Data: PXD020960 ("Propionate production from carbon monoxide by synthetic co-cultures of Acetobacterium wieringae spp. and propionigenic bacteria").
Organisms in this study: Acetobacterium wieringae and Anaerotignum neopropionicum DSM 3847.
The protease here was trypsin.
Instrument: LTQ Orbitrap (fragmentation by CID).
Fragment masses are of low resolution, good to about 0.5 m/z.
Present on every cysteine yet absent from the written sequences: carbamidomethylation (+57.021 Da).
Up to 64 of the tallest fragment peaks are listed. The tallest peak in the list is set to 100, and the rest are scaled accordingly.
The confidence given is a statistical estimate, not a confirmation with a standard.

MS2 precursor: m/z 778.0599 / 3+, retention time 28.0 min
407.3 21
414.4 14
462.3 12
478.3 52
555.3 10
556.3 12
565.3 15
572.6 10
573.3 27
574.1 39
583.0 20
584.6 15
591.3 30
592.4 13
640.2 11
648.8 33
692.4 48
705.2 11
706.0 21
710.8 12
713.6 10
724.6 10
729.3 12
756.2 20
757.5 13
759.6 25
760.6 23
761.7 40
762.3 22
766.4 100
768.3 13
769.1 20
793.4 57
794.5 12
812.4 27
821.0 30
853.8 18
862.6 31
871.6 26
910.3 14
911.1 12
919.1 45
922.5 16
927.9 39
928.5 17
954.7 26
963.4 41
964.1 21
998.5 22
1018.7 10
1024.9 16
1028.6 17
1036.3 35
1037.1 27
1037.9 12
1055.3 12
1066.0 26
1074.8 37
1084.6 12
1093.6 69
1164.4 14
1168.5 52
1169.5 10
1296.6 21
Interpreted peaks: 407.3 y3 +M(+15.99)IK, 478.3 y4 +A, 591.3 y5 +I, 692.4 y6 +T, 793.4 y7 +T, 922.5 y8 +E, 1024.9 y18^2+, 1074.8 y19^2+ +V, 998.5 b9, 1168.5 b11 +GI, 1296.6 b12 +Q, 648.8 b12^2+, 706.0 b13^2+ +N, 821.0 b15^2+ +ET, 871.6 b16^2+ +T, 927.9 b17^2+ +I, 963.4 b18^2+ +A, 1093.6 b20^2+ +M(+15.99)I, 862.6 b16-H2O^2+, 919.1 b17-H2O^2+, 1084.6 b20-H2O^2+, 592.4 y5 M+1, 794.5 y7 M+1, 1169.5 b11 M+1
Proposed sequence: AIVNNGHYEGIQNETTIAM(+15.99)IK - very strong
Chemical formula: C100H162N28O34S
Mass error: +2.1 ppm
Share of listed intensity explained: 48%
Bonds covered: 12 of 20
Protein match: NAD(P)H-dependent oxidoreductase (FXB42_10290, A0A5D0WLP3)
Species: Acetobacterium wieringae
Cleavage: one end was not made by the enzyme
Order not shown by the fragments: A1-I2, N4-E9, G10-I11, M19-I20